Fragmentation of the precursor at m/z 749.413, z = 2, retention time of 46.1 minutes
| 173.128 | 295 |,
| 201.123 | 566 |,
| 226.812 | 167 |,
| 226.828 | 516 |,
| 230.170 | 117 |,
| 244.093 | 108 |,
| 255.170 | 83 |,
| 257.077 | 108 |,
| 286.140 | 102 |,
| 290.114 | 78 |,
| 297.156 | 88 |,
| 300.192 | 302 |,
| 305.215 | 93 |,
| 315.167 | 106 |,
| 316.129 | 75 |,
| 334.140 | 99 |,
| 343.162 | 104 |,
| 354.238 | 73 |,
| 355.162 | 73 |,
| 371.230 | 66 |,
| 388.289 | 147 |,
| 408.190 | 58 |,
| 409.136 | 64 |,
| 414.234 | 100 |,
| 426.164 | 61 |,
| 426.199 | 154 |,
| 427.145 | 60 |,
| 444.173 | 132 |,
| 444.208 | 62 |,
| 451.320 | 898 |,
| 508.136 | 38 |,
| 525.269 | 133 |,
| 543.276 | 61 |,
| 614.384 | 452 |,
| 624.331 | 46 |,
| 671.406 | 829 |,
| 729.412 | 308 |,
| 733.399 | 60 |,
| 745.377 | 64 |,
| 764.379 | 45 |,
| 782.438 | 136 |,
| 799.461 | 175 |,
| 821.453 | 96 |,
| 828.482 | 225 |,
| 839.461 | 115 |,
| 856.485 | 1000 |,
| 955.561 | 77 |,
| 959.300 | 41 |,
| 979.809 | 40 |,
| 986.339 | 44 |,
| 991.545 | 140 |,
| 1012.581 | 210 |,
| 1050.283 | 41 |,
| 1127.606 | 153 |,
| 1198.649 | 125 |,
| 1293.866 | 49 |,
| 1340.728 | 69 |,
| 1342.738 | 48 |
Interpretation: TVVADGVGQGYK[+304.2071]
How sure: 99%
Not ruled out: n/a
Modifications: a TMTpro tag on K12
Theoretical neutral mass: 1496.8159 Da
Explained intensity: 62%
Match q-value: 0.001
Stretches of unproven order: T1-V2
Ions assigned:
| 173.128 | 295 | (a(2)),
| 201.123 | 566 | (b(2)),
| 226.812 | 167 | (unassigned),
| 226.828 | 516 | (unassigned),
| 230.170 | 117 | (unassigned),
| 244.093 | 108 | (ADG internal),
| 255.170 | 83 | (unassigned),
| 257.077 | 108 | (unassigned),
| 286.140 | 102 | (VAD internal),
| 290.114 | 78 | (unassigned),
| 297.156 | 88 | (unassigned),
| 300.192 | 302 | (b(3)),
| 305.215 | 93 | (tag ion),
| 315.167 | 106 | (unassigned),
| 316.129 | 75 | (unassigned),
| 334.140 | 99 | (unassigned),
| 343.162 | 104 | (VADG internal),
| 354.238 | 73 | (unassigned),
| 355.162 | 73 | (unassigned),
| 371.230 | 66 | (b(4)),
| 388.289 | 147 | (unassigned),
| 408.190 | 58 | (unassigned),
| 409.136 | 64 | (unassigned),
| 414.234 | 100 | (unassigned),
| 426.164 | 61 | (unassigned),
| 426.199 | 154 | (unassigned),
| 427.145 | 60 | (unassigned),
| 444.173 | 132 | (unassigned),
| 444.208 | 62 | (unassigned),
| 451.320 | 898 | (y(1)),
| 508.136 | 38 | (unassigned),
| 525.269 | 133 | (b(6)-H2O),
| 543.276 | 61 | (b(6)),
| 614.384 | 452 | (y(2)),
| 624.331 | 46 | (b(7)-H2O),
| 671.406 | 829 | (y(3)),
| 729.412 | 308 | (unassigned),
| 733.399 | 60 | (unassigned),
| 745.377 | 64 | (unassigned),
| 764.379 | 45 | (unassigned),
| 782.438 | 136 | (y(4)-NH3),
| 799.461 | 175 | (y(4)),
| 821.453 | 96 | (unassigned),
| 828.482 | 225 | (unassigned),
| 839.461 | 115 | (y(5)-NH3),
| 856.485 | 1000 | (y(5)),
| 955.561 | 77 | (y(6)),
| 959.300 | 41 | (unassigned),
| 979.809 | 40 | (unassigned),
| 986.339 | 44 | (unassigned),
| 991.545 | 140 | (unassigned),
| 1012.581 | 210 | (y(7)),
| 1050.283 | 41 | (unassigned),
| 1127.606 | 153 | (y(8)),
| 1198.649 | 125 | (y(9)),
| 1293.866 | 49 | (unassigned),
| 1340.728 | 69 | (unassigned),
| 1342.738 | 48 | (unassigned)

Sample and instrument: Proteolysis: trypsin. Instrument used: Orbitrap Fusion Lumos.